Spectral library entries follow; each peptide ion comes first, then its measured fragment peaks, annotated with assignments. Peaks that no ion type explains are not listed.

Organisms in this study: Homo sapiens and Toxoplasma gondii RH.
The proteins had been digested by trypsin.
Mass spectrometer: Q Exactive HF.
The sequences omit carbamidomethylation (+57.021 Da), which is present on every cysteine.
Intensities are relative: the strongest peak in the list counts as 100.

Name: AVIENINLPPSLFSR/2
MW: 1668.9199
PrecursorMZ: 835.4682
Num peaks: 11
120.081 4 Imm-F
175.120 5 y1
357.176 4 internal IEN
706.394 9 y6
750.421 5 y13(2+)
786.421 10 y7-NH3
803.443 100 y7
916.521 16 y8
1030.576 57 y9
1257.683 13 y11
1386.742 14 y12
Reliability: 99%